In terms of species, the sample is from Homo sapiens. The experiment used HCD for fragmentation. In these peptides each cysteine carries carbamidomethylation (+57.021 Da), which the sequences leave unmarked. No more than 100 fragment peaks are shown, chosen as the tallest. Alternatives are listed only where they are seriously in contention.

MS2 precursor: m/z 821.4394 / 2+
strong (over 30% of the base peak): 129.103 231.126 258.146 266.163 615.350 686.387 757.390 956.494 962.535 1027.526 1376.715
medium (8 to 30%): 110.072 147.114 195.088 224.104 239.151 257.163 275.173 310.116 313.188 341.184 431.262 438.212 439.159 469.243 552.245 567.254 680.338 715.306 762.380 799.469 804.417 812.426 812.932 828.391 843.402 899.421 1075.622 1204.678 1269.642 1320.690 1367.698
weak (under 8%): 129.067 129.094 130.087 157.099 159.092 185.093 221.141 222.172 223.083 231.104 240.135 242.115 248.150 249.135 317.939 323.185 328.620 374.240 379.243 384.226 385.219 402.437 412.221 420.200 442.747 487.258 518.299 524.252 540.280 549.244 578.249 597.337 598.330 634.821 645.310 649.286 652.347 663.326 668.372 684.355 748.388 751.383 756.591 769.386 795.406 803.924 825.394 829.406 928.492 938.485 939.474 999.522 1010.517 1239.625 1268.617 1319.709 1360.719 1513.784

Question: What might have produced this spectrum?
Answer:
* KHGDEIYIAPSGVQK, probability 99%

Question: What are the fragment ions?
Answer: [(110.072, "immonium H"), (129.103, "y1-H2O+"), (130.087, "y1-NH3+"), (147.114, "y1+"), (157.099, "internal GV"), (185.093, "internal PS"), (195.088, "internal HG"), (224.104, "internal PSG-H2O"), (242.115, "internal PSG"), (248.150, "b2-H2O+"), (249.135, "b2-NH3+"), (257.163, "y2-H2O+"), (258.146, "y2-NH3+"), (266.163, "b2+"), (275.173, "y2+"), (310.116, "internal HGD"), (323.185, "b3+"), (341.184, "internal PSGV"), (374.240, "y3+"), (420.200, "b4-H2O+"), (431.262, "y4+"), (438.212, "b4+"), (439.159, "internal HGDE"), (469.243, "internal PSGVQ"), (518.299, "y5+"), (549.244, "b5-H2O+"), (567.254, "b5+"), (597.337, "y6-H2O+"), (615.350, "y6+"), (634.821, "b12++"), (652.347, "a6+"), (668.372, "y7-H2O+"), (680.338, "b6+"), (684.355, "b13++"), (686.387, "y7+"), (748.388, "b14++"), (757.390, "y14++"), (799.469, "y8+"), (812.426, "p-H2O++"), (812.932, "p-NH3++"), (825.394, "b7-H2O+"), (843.402, "b7+"), (928.492, "a8+"), (938.485, "b8-H2O+"), (956.494, "b8+"), (962.535, "y9+"), (1027.526, "b9+"), (1075.622, "y10+"), (1367.698, "b13+"), (1376.715, "y13+"), (1513.784, "y14+")]

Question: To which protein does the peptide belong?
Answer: Methylthioribulose-1-phosphate dehydratase (APIP, Q96GX9), residues 51 to 65.

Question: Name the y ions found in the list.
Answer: y1, y2, y3, y4, y5, y6, y7, y8, y9, y10, y13 and y14.

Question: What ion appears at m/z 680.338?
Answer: The peak at m/z 680.338 comes from b6+, that is, the first 6 residues (KHGDEI), charge 1+.

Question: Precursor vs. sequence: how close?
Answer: The theoretical value, m/z 821.4334, yields a relative error of +7.3 ppm.